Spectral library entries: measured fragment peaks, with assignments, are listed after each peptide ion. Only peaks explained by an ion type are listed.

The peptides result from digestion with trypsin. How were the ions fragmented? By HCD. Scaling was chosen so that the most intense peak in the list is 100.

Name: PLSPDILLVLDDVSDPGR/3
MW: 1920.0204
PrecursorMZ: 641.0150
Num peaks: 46
175.119 8 y1
183.113 4 LS-H2O internal
183.149 8 a2
185.165 5 LV-CO internal
187.108 1 VS internal
201.123 14 LS internal
211.144 10 b2
213.087 4 PD internal
213.159 4 LV internal
227.175 3 IL internal
229.118 7 DI internal
231.062 1 DD internal
298.175 6 b3
300.118 2 SPD internal
302.133 1 DVS internal
311.183 1 y3-H2O
312.166 7 y3-NH3
326.171 8 PDI internal
329.193 100 y3
344.145 6 LDD internal
413.203 2 LSPD internal
439.255 6 PDIL internal
443.213 3 VLDD internal
444.221 6 y4
492.249 4 b5-H2O
510.257 6 b5
531.250 18 y5
552.341 8 PDILL internal
595.348 3 a6
605.329 4 b6-H2O
623.340 20 b6
630.320 12 y6
651.410 2 PDILLV internal
708.427 6 a7
718.413 3 b7-H2O
736.423 28 b7
745.345 14 y7
821.511 3 a8
831.497 2 b8-H2O
842.368 1 y8-H2O
849.505 16 b8
860.374 27 y8
948.581 6 b9
955.453 1 y9-H2O
973.456 15 y9
1072.531 6 y10
Certainty: 0.99

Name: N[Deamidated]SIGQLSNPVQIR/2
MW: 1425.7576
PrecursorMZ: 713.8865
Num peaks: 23
169.134 4 PV-CO internal
171.113 3 IG internal
173.128 3 SI-CO internal
175.119 20 y1
186.088 16 GQ internal
197.128 6 PV internal
201.123 4 SI internal
203.067 4 b2
214.155 3 QL-CO internal
242.149 4 QL internal
288.202 19 y2
298.142 8 b3-H2O
299.172 16 IGQ internal
416.263 8 y3
501.234 6 b5
612.384 73 y5
614.312 6 b6
726.432 33 y6
813.459 100 y7
926.544 83 y8
1054.599 17 y9
1094.597 8 y10-NH3
1111.618 66 y10
Certainty: 0.98

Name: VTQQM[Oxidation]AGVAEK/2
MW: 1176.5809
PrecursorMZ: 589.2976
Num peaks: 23
147.112 60 y1
173.128 57 a2
183.112 30 b2-H2O
201.122 53 b2
212.103 15 TQ-H2O internal
230.112 28 TQ internal
258.145 27 y2-H2O
276.154 30 y2
311.171 27 b3-H2O
329.181 25 b3
347.192 80 y3
416.205 15 y8-H2O^2
425.209 21 y8^2
480.234 83 y9-H2O^2
503.282 81 y5
539.769 22 y10^2
574.319 100 y6
657.359 29 y7-CH4SO
721.355 55 y7
831.408 25 b8
832.392 67 y8-NH3
849.415 93 y8
977.472 31 y9
Certainty: 0.99